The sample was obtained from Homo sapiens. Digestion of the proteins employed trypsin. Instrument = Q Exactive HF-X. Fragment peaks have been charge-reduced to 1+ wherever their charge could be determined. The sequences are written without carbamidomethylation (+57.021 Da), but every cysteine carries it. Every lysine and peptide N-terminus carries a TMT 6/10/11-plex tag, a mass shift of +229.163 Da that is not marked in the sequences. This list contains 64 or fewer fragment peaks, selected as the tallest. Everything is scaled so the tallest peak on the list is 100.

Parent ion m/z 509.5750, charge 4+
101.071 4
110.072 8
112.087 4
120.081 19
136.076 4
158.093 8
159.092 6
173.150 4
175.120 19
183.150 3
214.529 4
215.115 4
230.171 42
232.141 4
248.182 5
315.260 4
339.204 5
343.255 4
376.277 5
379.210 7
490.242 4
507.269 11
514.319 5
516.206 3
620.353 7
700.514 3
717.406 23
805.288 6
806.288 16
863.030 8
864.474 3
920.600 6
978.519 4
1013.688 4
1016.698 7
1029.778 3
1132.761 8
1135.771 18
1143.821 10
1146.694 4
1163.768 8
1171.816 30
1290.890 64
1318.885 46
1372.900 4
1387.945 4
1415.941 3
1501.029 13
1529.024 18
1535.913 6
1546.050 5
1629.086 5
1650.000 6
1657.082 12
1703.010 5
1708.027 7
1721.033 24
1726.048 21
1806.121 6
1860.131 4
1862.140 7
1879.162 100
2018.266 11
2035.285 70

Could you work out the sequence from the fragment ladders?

Taking the precursor at m/z 509.5750 with its charge of 4+, we get a neutral mass of 2034.271 Da.

Series: y; read from: C-terminus; start: water plus a proton (19.018):
y1 175.120: +156.102 = R
y2 232.141: +57.021 = G
y3 379.210: +147.069 = F
y4 507.269: +128.059 = Q
y5 620.353: +113.084 = L/I
y6 717.406: +97.053 = P
y7 864.474: +147.068 = F
y8 978.519: +114.045 = N
Step from the last y ion to MH+: 1056.76 = unidentified residues

b ladder, starting at 1.007 for a proton, read from the N-terminus:
b1 343.255: +342.248 = L/I with the terminal +229.16
b2 700.514: +357.259 = K(+229.16)
b4 1171.816: +471.302 = a gap, perhaps K(+229.16) + N
b5 1318.885: +147.069 = F
b6 1415.941: +97.056 = P
b7 1529.024: +113.083 = L/I
b8 1657.082: +128.058 = Q
The whole peptide (MH+ - H2O) lies 360.19 above the last b ion, matching unidentified residues

Between the cleavages of b 700.514 and y 978.519, by the precursor mass: 357.25 = K(+229.16)

The matching peptide is IKKNFPLQFGR; 2034.271 Da is its calculated mass. These steps cannot tell L from I.

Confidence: 99%
Fragment annotation:
- imm Q, 101.07
- imm R-NH3, 112.09
- imm F, 120.08
- y1-NH3+, 158.09
- y1+, 175.12
- y2-NH3+, 215.12
- cleaved tag, 230.17
- y2+, 232.14
- a1+, 315.26
- internal-PLQ, 339.20
- b1+, 343.26
- y3+, 379.21
- y4-NH3+, 490.24
- y4+, 507.27
- y5+, 620.35
- b2+, 700.51
- y6+, 717.41
- y7+, 864.47
- y8+, 978.52
- a3+, 1029.78
- a4+, 1143.82
- b4+, 1171.82
- a5+, 1290.89
- b5+, 1318.89
- a6+, 1387.95
- b6+, 1415.94
- a7+, 1501.03
- b7+, 1529.02
- a8+, 1629.09
- b8+, 1657.08
- precursor+, 2035.29